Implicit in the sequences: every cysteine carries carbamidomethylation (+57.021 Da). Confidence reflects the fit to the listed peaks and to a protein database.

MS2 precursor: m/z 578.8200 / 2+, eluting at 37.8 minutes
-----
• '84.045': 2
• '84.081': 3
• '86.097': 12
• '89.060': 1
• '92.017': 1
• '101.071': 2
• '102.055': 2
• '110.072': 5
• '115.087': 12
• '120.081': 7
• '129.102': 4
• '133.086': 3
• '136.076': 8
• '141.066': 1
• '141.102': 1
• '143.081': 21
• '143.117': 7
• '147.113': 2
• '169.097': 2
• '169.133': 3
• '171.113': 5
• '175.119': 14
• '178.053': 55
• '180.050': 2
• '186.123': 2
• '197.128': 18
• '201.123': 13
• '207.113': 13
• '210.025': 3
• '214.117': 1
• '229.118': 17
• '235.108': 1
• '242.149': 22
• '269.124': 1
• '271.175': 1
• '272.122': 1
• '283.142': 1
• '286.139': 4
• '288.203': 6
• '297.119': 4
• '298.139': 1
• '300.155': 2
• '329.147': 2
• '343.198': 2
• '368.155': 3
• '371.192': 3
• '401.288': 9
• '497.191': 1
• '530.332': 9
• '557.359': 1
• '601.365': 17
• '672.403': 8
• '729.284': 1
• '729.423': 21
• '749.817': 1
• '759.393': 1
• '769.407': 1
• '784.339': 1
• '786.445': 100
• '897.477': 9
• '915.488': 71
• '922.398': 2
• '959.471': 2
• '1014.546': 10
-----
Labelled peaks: 786.445 (y8), 915.488 (y9), 242.149 (b3), 143.081 (b2), 729.423 (y7), 229.118 (internal VE), 601.365 (y5), 175.119 (y1), 201.123 (internal VE-CO), 115.087 (a2), 86.097 (L/I immonium), 1014.546 (y10), 897.477 (y9-H2O), 401.288 (y3), 530.332 (y4), 672.403 (y6), 143.117 (internal AV-CO), 288.203 (y2), 171.113 (internal AV), 286.139 (internal VEG), 371.192 (b4), 343.198 (a4), 300.155 (internal AVE), 329.147 (internal GAAE), 102.055 (E immonium), 84.045 (E-H2O immonium), 272.122 (internal AAE), 271.175 (y2-NH3)
Potential peptides:
  AAVEGGAAELLR (confidence 99%)
Theoretical neutral mass: 1155.6248 Da | Precursor mass error: +0.6 ppm | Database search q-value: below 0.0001 | Protein match: Diguanylate cyclase/phosphodiesterase (RAM_14610, A0A9R0NVP8) | Residues: 302-313 | Species: Amycolatopsis mediterranei | Observed mass: 1155.625 Da | Stretches of unproven order: none

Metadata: Sample from Amycolatopsis mediterranei S699. Sample conditions: material: cells. Cleavage enzyme: trypsin. Data were collected on Q Exactive.